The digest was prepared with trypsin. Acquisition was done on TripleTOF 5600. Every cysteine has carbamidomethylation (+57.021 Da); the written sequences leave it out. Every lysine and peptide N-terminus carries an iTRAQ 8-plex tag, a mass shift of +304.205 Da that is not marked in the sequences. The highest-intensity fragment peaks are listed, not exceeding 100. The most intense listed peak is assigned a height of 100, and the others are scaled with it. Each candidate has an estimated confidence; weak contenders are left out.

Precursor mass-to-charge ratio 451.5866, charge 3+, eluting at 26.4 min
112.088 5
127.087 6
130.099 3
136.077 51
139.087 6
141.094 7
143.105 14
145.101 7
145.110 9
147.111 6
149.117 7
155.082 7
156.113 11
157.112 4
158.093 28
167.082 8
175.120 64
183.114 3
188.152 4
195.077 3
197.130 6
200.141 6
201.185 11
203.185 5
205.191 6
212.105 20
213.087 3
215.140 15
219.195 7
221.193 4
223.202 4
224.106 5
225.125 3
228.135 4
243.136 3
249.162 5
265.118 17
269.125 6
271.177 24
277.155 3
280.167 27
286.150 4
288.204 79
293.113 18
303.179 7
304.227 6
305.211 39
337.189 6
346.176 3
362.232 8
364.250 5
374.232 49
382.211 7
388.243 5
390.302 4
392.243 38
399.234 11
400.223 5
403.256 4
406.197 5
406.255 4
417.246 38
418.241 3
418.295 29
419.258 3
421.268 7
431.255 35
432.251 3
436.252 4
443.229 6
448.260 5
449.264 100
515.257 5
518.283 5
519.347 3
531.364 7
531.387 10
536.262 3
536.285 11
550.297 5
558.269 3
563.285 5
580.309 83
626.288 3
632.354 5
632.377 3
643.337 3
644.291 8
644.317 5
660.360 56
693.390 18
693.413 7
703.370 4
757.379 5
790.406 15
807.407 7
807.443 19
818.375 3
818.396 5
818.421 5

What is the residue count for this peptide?
Residue count: 9.

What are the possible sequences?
{"SGPNIYELR": 0.99}

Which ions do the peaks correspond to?
175.120: y1
288.204: y2
417.246: y3
580.309: y4
693.390: y5
807.443: y6
392.243: b1
449.264: b2
660.360: b4
158.093: y1-NH3
271.177: y2-NH3
399.234: y3-H2O
400.223: y3-NH3
563.285: y4-NH3
790.406: y6-NH3
431.255: b2-H2O
643.337: b4-NH3
364.250: a1
421.268: a2
127.087: GP-CO internal
155.082: GP internal
200.141: NI-CO internal
212.105: PN internal
215.140: EL-CO internal
225.125: EL-H2O internal
228.135: NI internal
243.136: EL internal
249.162: IY-CO internal
265.118: YE-CO internal
269.125: GPN internal
277.155: IY internal
293.113: YE internal
382.211: GPNI internal
406.197: IYE internal
112.088: Imm-R-NH3
136.077: Imm-Y
305.211: whole tag

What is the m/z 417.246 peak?
Ion: y3. m/z: 417.246. Corresponds to the last 3 residues (ELR), charge 1+.

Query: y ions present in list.
y1, y2, y3, y4, y5 and y6.